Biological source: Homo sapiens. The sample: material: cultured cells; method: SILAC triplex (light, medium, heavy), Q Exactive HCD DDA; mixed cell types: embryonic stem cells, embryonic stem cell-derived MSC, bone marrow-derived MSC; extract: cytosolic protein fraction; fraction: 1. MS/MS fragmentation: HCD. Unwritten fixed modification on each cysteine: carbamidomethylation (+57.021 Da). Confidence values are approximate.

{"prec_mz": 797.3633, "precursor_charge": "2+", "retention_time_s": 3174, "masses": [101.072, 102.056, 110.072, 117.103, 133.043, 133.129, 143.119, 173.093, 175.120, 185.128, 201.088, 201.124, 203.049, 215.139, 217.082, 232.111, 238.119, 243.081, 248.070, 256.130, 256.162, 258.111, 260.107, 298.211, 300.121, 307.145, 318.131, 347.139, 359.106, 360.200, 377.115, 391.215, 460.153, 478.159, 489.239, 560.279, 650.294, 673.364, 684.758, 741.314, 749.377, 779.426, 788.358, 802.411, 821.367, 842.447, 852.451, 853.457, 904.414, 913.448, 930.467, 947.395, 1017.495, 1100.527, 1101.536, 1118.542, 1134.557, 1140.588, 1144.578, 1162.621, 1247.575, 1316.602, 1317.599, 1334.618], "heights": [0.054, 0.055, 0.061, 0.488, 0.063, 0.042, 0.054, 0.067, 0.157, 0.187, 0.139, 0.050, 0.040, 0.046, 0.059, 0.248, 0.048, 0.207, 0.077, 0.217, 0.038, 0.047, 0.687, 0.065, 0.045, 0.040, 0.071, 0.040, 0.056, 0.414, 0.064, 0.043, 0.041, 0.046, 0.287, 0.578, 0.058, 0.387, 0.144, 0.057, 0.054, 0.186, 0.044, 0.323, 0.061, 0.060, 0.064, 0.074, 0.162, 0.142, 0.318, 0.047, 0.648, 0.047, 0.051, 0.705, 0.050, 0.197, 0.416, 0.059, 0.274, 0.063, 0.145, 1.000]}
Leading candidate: VCSETSQELAEGQR (99%)
Mass error: +1.3 ppm
Explained intensity: 70%
Stretches of unproven order: V1-C2, G12-Q13
Identified fragments:
ion	m/z
Imm-Q	101.072
Imm-E	102.056
Imm-C(cam)	133.043
internal-AE-CO	173.093
y1	175.120
internal-LA	185.128
internal-AE	201.088
internal-SE	217.082
a2	232.111
internal-CS	248.070
b2	260.107
internal-SET-H2O	300.121
internal-SET	318.131
b3	347.139
y3	360.200
internal-CSE	377.115
internal-CSET	478.159
y4	489.239
y5	560.279
y6	673.364
p-H2O^2	788.358
y7	802.411
y8-NH3	913.448
y8	930.467
y9	1017.495
y10-H2O	1100.527
y10-H2O 13C	1101.536
y10	1118.542
y11	1247.575
y12-H2O	1316.602
y12-NH3	1317.599
y12	1334.618